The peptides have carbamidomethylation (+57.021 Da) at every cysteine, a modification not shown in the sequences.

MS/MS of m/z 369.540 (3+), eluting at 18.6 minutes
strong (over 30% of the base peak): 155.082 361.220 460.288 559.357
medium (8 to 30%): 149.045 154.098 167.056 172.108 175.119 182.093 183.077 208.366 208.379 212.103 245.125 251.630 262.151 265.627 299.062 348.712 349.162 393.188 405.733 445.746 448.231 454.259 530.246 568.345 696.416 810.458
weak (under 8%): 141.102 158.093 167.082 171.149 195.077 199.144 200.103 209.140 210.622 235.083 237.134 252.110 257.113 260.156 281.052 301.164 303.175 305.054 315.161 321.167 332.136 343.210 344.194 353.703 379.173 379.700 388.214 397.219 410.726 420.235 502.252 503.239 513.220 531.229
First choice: QAPNHVVVSR (prob. 99%)
Modified residues: none; Calculated monoisotopic mass: 1105.5992 Da; Intensity explained: 68%; Bond coverage: 8 of 9; Termini: one end was not made by the enzyme; Residues whose order the peaks leave open: Q1-A2
Explained peaks: y1-NH3+ (158.093); VV-CO internal (171.149); a2+ (172.108); y1+ (175.119); b2-H2O+ (182.093); b2-NH3+ (183.077); VV internal (199.144); b2+ (200.103); HV-CO internal (209.140); PN internal (212.103); HV internal (237.134); y2-NH3+ (245.125); NH internal (252.110); y2+ (262.151); b5-H2O++ (265.627); y8+++ (303.175); b6-H2O++ (315.161); y3-H2O+ (343.210); y3-NH3+ (344.194); y6++ (348.712); PNH internal (349.162); y3+ (361.220); b4-H2O+ (393.188); y7-NH3++ (397.219); y7++ (405.733); y8-NH3++ (445.746); PNHV internal (448.231); y8++ (454.259); y4+ (460.288); b5-H2O+ (530.246); b5-NH3+ (531.229); y5+ (559.357); y6+ (696.416); y7+ (810.458)

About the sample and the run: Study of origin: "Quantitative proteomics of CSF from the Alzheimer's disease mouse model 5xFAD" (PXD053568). The sample was sourced from Mus musculus. Sample details: material: cerebrospinal fluid. Digestion enzyme: trypsin. How were the spectra acquired? On Q Exactive HF, using HCD.